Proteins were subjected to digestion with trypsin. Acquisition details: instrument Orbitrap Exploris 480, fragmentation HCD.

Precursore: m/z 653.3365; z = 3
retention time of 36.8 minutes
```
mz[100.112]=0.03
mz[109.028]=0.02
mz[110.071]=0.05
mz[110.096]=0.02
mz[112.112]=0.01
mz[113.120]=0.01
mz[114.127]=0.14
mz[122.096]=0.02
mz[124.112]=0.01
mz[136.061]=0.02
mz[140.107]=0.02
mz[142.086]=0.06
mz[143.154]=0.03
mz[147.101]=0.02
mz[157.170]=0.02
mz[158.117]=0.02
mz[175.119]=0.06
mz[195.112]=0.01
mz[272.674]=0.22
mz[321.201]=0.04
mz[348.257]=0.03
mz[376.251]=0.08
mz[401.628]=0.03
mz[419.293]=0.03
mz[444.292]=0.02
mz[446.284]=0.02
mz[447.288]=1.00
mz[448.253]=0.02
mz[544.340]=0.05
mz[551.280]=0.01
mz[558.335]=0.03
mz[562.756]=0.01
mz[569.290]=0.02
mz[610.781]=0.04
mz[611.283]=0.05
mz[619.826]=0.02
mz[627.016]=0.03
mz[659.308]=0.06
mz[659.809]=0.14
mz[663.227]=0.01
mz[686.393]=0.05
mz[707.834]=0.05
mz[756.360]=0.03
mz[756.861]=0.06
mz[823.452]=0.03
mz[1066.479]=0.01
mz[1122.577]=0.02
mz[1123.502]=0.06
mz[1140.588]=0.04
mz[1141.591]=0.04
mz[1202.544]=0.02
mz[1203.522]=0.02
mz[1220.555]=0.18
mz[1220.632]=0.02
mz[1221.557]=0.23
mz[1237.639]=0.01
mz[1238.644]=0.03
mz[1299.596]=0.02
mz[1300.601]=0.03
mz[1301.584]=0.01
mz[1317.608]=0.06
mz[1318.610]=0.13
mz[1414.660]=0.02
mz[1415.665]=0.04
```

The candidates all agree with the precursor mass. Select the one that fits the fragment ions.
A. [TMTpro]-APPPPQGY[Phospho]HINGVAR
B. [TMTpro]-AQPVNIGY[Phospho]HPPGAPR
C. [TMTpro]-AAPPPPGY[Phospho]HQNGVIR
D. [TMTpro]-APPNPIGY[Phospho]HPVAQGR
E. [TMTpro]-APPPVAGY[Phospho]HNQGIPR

[TMTpro]-AAPPPPGY[Phospho]HQNGVIR, candidate C.

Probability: 99%
Peak annotations: H immonium (110.071); y1 (175.119); int PP (195.112); a1 (348.257); b1 (376.251); a2 (419.293); y4 (444.292); b2 (447.288); b3 (544.340); y5 (558.335); y10²⁺ (610.781); y10²⁺ iso1 (611.283); y11²⁺ (659.308); int PGY[Phospho]HQ (663.227); y6 (686.393); y12²⁺ (707.834); y13²⁺ (756.360); y7 (823.452); y8 (1066.479); y9 (1123.502); y10-NH3 (1203.522); y10 (1220.555); y10 iso1 (1221.557); y11 (1317.608); y12 (1414.660); y12 iso1 (1415.665)